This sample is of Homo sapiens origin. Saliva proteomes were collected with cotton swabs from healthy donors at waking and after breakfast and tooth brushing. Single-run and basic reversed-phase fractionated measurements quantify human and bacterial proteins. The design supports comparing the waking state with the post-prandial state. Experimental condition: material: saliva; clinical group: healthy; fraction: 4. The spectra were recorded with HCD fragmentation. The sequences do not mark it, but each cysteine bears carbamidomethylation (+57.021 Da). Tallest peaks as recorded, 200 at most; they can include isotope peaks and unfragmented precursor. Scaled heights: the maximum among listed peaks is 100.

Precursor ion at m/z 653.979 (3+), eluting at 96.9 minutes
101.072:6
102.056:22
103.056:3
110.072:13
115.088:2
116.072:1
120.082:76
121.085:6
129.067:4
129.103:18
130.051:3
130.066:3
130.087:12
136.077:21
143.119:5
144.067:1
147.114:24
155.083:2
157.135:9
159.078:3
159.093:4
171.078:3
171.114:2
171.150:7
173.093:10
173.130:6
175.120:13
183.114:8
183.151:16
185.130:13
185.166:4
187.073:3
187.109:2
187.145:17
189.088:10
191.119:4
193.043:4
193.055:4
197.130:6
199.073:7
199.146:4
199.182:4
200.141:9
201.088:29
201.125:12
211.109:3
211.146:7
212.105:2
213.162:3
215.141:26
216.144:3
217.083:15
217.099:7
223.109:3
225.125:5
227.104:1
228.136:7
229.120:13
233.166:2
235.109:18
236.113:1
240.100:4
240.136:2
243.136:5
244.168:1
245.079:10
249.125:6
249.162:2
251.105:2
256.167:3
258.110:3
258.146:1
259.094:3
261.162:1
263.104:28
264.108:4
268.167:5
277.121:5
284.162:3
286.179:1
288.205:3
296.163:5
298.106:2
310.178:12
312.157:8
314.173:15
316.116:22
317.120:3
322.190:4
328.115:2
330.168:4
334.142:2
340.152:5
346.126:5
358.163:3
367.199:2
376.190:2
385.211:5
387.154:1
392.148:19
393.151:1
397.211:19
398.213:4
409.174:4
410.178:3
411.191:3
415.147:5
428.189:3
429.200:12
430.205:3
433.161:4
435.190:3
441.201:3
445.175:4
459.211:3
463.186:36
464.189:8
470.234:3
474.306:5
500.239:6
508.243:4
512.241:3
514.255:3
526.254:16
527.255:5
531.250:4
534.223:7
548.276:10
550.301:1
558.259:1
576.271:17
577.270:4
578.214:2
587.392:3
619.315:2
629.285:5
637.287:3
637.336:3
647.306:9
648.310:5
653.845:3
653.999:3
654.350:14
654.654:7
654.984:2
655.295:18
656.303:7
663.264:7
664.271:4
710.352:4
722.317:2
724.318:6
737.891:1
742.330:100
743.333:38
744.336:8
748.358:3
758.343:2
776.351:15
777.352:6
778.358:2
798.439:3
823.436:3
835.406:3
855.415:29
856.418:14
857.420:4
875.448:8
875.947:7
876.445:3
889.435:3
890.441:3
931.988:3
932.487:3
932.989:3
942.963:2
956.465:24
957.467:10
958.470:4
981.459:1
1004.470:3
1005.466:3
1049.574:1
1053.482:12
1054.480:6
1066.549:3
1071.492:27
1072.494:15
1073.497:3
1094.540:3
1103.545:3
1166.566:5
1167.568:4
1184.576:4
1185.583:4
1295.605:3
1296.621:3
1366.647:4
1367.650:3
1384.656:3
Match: FDEAIAELDTLSEESYK
Est. probability: 99%
Other candidates: none
Share of listed intensity explained: 73% | Protein: 14-3-3 protein zeta/delta (YWHAZ, P63104) | Residues: 196-212 | Organism: Homo sapiens
Labelled peaks: 147.114 (y1 +K) | 310.178 (y2 +Y) | 397.211 (y3 +S) | 526.254 (y4 +E) | 742.330 (y6 +SE) | 855.415 (y7 +L) | 956.465 (y8 +T) | 1071.492 (y9 +D) | 1184.576 (y10 +L) | 1384.656 (y12 +AE) | 263.104 (b2 +FD) | 392.148 (b3 +E) | 463.186 (b4 +A) | 576.271 (b5 +I) | 647.306 (b6 +A) | 776.351 (b7 +E) | 889.435 (b8 +L) | 1004.470 (b9 +D) | 129.103 (y1-H2O) | 130.087 (y1-NH3) | 508.243 (y4-H2O) | 637.287 (y5-H2O) | 724.318 (y6-H2O) | 1053.482 (y9-H2O) | 1166.566 (y10-H2O) | 1295.605 (y11-H2O) | 1366.647 (y12-H2O) | 445.175 (b4-H2O) | 558.259 (b5-H2O) | 758.343 (b7-H2O) | 235.109 (a2) | 435.190 (a4) | 548.276 (a5) | 619.315 (a6) | 748.358 (a7) | 157.135 (internal AI-CO) | 173.093 (internal EA-CO) | 173.130 (internal LS-CO) | 183.114 (internal LS-H2O) | 185.130 (internal AI) | 187.145 (internal TL-CO) | 189.088 (internal DT-CO) | 197.130 (internal TL-H2O) | 199.073 (internal DT-H2O) | 201.088 (internal EA) | 201.125 (internal LS) | 215.141 (internal TL) | 217.083 (internal DT) | 223.109 (internal SY-CO) | 225.125 (internal EL-H2O) | 229.120 (internal LD) | 243.136 (internal EL) | 245.079 (internal DE) | 251.105 (internal SY) | 256.167 (internal AIA) | 259.094 (internal EE) | 296.163 (internal EAI-H2O) | 298.106 (internal DEA-H2O) | 312.157 (internal LDT-H2O) | 314.173 (internal EAI) | 316.116 (internal DEA) | 328.115 (internal SEE-H2O) | 330.168 (internal LDT) | 340.152 (internal ELD-H2O) | 346.126 (internal SEE) | 358.163 (internal ELD) | 385.211 (internal EAIA) | 429.200 (internal DEAI) | 433.161 (internal SEES) | 459.211 (internal ELDT) | 102.056 (E immonium) | 120.082 (F immonium) | 136.077 (Y immonium) | 121.085 (F immonium iso1) | 216.144 (internal TL iso1) | 236.113 (a2 iso1) | 264.108 (b2 iso1) | 317.120 (internal DEA iso1) | 393.151 (b3 iso1) | 398.213 (y3 iso1) | 430.205 (internal DEAI iso1) | 464.189 (b4 iso1) | 527.255 (y4 iso1) | 577.270 (b5 iso1) | 648.310 (b6 iso1) | 743.333 (y6 iso1) | 744.336 (y6 iso2) | 777.352 (b7 iso1) | 778.358 (b7 iso2) | 856.418 (y7 iso1) | 857.420 (y7 iso2) | 890.441 (b8 iso1) | 957.467 (y8 iso1) | 958.470 (y8 iso2) | 1005.466 (b9 iso1) | 1054.480 (y9-H2O iso1) | 1072.494 (y9 iso1) | 1073.497 (y9 iso2) | 1167.568 (y10-H2O iso1) | 1185.583 (y10 iso1) | 1367.650 (y12-H2O iso1)